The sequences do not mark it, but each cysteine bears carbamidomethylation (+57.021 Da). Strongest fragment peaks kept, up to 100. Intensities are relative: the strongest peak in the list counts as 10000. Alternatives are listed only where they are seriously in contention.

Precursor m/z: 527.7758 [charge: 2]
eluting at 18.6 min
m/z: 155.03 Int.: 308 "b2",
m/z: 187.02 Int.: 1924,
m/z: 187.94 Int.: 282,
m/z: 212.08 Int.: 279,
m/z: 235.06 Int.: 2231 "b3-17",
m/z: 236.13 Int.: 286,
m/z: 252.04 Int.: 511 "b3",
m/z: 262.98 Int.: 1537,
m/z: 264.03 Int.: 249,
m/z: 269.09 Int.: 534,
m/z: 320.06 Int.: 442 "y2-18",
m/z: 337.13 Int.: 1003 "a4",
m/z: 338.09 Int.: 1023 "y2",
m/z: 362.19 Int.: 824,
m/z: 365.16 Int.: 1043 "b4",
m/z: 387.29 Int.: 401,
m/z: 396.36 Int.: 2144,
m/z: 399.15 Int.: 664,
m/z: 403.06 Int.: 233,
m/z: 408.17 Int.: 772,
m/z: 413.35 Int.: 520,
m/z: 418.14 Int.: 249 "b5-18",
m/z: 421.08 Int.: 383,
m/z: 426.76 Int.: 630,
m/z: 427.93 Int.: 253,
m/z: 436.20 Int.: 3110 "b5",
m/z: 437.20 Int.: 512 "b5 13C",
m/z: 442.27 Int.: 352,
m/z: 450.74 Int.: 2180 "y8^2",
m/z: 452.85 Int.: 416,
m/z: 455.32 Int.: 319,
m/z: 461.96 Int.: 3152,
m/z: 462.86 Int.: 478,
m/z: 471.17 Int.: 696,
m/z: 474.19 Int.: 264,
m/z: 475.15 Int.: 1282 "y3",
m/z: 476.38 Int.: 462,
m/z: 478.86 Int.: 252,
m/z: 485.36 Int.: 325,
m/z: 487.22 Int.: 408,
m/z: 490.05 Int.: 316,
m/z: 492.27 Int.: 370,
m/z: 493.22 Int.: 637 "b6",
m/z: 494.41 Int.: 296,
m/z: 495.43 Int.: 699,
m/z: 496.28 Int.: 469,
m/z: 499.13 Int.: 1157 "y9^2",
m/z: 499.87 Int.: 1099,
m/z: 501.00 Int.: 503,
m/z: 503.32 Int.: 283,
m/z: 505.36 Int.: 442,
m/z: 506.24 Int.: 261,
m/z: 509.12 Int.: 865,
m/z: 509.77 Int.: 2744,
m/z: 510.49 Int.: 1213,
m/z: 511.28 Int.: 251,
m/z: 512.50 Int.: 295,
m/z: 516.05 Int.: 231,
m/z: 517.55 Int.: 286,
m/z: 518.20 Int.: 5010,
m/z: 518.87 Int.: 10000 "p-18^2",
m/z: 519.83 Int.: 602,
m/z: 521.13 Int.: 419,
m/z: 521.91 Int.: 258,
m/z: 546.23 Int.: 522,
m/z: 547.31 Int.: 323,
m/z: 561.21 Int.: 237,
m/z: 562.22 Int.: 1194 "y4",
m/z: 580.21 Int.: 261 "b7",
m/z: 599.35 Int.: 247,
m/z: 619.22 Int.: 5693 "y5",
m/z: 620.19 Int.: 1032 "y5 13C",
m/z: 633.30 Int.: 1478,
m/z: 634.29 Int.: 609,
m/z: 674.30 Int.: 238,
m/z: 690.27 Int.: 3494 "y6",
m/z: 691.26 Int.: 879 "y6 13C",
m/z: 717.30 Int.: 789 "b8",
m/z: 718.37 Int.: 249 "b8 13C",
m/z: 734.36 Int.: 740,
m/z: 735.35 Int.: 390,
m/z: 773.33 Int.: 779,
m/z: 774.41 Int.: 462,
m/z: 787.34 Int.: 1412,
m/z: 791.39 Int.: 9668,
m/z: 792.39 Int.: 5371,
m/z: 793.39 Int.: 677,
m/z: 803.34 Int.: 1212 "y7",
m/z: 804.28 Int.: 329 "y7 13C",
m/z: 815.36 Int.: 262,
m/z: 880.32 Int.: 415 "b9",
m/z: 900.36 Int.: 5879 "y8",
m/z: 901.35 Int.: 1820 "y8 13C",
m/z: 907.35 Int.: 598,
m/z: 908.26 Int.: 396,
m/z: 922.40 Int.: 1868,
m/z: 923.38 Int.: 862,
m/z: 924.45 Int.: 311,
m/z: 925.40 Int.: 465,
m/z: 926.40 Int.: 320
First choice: GPPLAGSHYR [99%]
Modified residues: none
Chemical formula: C47H71N15O13
Calculated mass: 1053.5356 Da
Precursor error: +1.4 ppm
Cleavages seen: 9 of 9
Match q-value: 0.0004
Order taken from the database: none

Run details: Sample conditions: run type: standard; material: synthetic tryptic peptide pool. Precursors were fragmented using CID; instrument: Orbitrap Fusion ETD. Low-resolution MS/MS; allow 0.5 m/z on fragment masses. Material: synthetic peptides.